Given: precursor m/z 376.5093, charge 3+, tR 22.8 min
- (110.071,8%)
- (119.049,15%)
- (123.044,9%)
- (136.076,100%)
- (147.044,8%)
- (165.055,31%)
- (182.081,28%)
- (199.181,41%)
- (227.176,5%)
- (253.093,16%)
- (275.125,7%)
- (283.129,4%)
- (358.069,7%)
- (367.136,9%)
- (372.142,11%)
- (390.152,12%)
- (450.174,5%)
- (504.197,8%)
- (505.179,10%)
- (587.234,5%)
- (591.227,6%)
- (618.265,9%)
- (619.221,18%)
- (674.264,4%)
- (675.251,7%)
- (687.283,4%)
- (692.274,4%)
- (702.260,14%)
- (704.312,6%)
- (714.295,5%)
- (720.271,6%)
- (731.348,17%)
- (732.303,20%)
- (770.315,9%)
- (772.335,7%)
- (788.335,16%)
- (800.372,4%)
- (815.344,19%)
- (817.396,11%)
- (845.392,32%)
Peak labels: 182.081: y1 +Y, 283.129: y2 +T, 227.176: b2 +II, 731.348: b6, 845.392: b7 +N, 199.181: a2, 817.396: a7, 253.093: int(DH), 275.125: int(HH), 367.136: int(HDN), 390.152: int(DHH), 504.197: int(HHDN), 505.179: int(DHHD), 110.071: immonium H, 136.076: immonium Y
Best hit: IIDHHDNTY
How sure: confident
Elemental formula: C49H70N14O17 | Theoretical neutral mass: 1126.5043 Da | Error: +1.5 ppm | Matched intensity: 55% | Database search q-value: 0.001 | Protein match: Filamin-A (FLNA, P21333) | Location: 925-933 | Species: Homo sapiens | Observed mass: 1126.506 Da | Residues the ladder does not order: D3-D6

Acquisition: The sample under study is from Homo sapiens. Sample conditions: material: primary tumor tissue (colon); clinical group: colorectal adenocarcinoma; extract: HLA class I peptides (W6/32 immunoprecipitation). Digestion enzyme: none used. Instrument used: Orbitrap Ascend.